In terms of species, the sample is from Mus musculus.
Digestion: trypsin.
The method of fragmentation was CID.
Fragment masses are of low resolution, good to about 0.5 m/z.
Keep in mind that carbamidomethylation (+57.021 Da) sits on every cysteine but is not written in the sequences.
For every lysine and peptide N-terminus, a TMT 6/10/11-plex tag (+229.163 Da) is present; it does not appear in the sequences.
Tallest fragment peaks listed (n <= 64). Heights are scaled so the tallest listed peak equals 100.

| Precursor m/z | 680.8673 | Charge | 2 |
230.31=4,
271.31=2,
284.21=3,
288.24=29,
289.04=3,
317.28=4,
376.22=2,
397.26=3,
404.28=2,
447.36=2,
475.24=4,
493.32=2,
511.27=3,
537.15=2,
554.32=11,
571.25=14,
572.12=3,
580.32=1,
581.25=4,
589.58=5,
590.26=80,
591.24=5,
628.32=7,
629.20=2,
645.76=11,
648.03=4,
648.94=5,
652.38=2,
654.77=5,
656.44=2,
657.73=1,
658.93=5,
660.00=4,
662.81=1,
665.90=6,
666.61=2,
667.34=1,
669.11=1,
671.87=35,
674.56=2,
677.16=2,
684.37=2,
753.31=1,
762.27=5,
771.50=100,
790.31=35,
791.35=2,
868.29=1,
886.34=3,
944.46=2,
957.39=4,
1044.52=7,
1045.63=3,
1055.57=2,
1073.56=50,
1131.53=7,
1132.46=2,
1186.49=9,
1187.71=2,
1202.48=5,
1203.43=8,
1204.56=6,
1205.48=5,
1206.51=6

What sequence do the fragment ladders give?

Precursor record: m/z 680.8673 | charge 2+ | neutral mass 1359.720 Da.

y fragments, read from the C-terminus, starting with one water and one proton (19.018):
y2 288.24: +269.22 = a gap, perhaps L/I + R
y? 571.25: +283.01 = a gap, perhaps P + W
y? 684.37: +113.12 = L/I
y? 771.50: +87.13 = S
y? 886.34: +114.84 = D
y? 957.39: +71.05 = A
y? 1044.52: +87.13 = S
Mass difference, last y ion to MH+: 316.21 = S with the terminal +229.16

Take a proton (1.007) as the start and read the b series from the N-terminus:
b1 317.28: +316.27 = S with the terminal +229.16
b2 404.28: +87.00 = S
b3 475.24: +70.96 = A
b4 590.26: +115.02 = D
b5 677.16: +86.90 = S
b6 790.31: +113.15 = L/I
b8 944.46: +154.15 = a gap, perhaps G + P
b9 1073.56: +129.10 = E
b10 1186.49: +112.93 = L/I
Going from the last b ion to the whole peptide (MH+ minus water): 156.23 = R

These steps get as far as SSADSL(154.15 Da)ELR, leaving the gaps open. Mass does not tell L from I, so L stands for either.

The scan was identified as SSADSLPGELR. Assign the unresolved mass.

154.15 Da is PG, whose residues add up to 154.074.
Its calculated mass is 1359.720 Da, and the precursor gives 1359.720.

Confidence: 0.99
Peak assignments: 288.24 = y_2, 571.25 = y_5, 684.37 = y_6, 771.50 = y_7, 886.34 = y_8, 957.39 = y_9, 1044.52 = y_10, 317.28 = b_1, 404.28 = b_2, 475.24 = b_3, 590.26 = b_4, 677.16 = b_5, 790.31 = b_6, 944.46 = b_8, 1073.56 = b_9, 1186.49 = b_10, 554.32 = y_5-17, 376.22 = a_2, 671.87 = precursor-18^2+, 591.24 = b_4 iso1, 791.35 = b_6 iso1, 1045.63 = y_10 iso1